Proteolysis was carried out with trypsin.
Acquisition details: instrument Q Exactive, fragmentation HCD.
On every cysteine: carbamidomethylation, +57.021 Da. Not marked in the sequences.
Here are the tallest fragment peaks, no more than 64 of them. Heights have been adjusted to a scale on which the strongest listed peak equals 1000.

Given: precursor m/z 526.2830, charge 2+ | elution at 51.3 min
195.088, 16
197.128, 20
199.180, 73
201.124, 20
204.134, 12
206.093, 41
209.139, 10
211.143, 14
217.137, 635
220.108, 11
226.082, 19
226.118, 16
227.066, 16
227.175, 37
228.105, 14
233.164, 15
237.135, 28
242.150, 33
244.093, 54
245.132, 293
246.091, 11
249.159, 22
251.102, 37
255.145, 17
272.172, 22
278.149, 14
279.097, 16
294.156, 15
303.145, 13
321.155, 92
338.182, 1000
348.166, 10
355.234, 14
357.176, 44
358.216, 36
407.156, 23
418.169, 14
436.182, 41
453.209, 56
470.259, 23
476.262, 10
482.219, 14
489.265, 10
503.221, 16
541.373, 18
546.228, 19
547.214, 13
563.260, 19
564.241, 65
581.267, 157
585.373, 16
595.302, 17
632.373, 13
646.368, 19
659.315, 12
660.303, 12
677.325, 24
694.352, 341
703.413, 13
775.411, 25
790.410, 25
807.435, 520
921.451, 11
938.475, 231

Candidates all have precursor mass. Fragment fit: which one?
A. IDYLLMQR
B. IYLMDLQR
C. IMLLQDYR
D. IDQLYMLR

IMLLQDYR, option C. Matched b and y ions by option: 1 for A, 2 for B, 8 for C and 3 for D.

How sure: near certain
Identified fragments: internal LL-CO at 199.180 | a2 at 217.137 | internal LL at 227.175 | internal LQ at 242.150 | internal QD at 244.093 | b2 at 245.132 | internal DY-CO at 251.102 | internal DY at 279.097 | y2-NH3 at 321.155 | y2 at 338.182 | internal LLQ at 355.234 | internal LQD at 357.176 | b3 at 358.216 | internal QDY at 407.156 | y3-NH3 at 436.182 | y3 at 453.209 | internal LLQD at 470.259 | y4-H2O at 563.260 | y4-NH3 at 564.241 | y4 at 581.267 | y5-NH3 at 677.325 | y5 at 694.352 | y6-NH3 at 790.410 | y6 at 807.435 | y7-NH3 at 921.451 | y7 at 938.475